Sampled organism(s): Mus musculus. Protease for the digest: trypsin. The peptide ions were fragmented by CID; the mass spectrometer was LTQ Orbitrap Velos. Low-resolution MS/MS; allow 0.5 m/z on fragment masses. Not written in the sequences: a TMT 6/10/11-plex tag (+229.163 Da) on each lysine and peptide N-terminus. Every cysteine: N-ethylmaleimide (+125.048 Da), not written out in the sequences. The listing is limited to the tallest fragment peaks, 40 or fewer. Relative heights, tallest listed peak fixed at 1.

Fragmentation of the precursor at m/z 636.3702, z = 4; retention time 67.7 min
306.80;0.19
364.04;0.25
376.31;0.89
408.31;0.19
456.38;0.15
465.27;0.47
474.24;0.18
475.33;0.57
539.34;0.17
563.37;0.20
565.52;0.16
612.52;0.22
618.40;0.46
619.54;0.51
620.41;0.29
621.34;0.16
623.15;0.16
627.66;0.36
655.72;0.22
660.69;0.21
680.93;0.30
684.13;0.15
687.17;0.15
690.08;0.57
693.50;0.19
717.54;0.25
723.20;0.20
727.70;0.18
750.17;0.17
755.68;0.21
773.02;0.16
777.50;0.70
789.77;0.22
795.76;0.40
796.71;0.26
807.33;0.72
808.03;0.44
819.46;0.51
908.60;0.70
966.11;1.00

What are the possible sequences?
DLKPVNIFLDSDDHVK (99%)

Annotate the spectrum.
966.11 b13++, 376.31 y1, 908.60 b12++, 475.33 y2, 465.27 y6++, 612.52 y3, 563.37 b6++, 723.20 b15+++, 408.31 b3++, 306.80 y3++, 693.50 b8++, 727.70 y4 or y15-H2O+++, 750.17 b9++

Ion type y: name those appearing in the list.
y1, y2, y3 and y6.